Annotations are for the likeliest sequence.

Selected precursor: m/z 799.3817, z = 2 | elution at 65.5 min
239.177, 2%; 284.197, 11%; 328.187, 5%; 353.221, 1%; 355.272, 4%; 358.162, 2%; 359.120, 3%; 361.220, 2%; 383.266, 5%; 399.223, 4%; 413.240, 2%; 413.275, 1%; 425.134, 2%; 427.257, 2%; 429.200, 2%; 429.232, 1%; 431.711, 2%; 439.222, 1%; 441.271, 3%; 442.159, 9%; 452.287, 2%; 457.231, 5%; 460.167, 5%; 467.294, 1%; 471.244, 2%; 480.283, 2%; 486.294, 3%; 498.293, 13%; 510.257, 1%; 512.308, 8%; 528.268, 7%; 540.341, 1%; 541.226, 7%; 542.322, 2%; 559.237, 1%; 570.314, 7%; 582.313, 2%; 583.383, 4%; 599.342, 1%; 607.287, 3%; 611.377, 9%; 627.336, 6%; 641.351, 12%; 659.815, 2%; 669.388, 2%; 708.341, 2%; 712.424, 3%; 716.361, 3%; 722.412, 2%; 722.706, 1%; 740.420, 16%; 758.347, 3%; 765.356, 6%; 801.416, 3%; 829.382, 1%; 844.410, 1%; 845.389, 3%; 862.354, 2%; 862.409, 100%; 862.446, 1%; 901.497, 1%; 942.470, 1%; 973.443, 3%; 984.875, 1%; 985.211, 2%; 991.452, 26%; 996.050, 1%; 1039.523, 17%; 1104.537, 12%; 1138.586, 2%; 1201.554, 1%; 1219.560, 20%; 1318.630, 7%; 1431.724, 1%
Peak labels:
y6	758.347
y7 +A	829.382
y8 +L	942.470
y9 +P	1039.523
y10 +V	1138.586
b3 +NDE	359.120
b4 +T	460.167
b5 +V	559.237
b4-H2O	442.159
b5-H2O	541.226
b11-H2O	1219.560
Peptide candidates:
- NDETVPLASFYDAR	90%
Elemental formula: C70H104N18O25 | Calculated monoisotopic mass: 1596.7420 Da | Error: +4.3 ppm | Bond coverage: 6 of 13 | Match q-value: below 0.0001 | Order taken from the database: N1-E3, S9-R14

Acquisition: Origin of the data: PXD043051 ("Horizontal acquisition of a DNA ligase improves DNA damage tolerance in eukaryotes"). Organism: Adineta vaga. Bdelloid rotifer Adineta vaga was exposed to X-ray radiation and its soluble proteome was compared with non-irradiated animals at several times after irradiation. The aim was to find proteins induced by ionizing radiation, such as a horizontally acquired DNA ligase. Experimental condition: material: whole animal soluble protein extract. Digested with trypsin. The spectra were recorded on timsTOF Pro.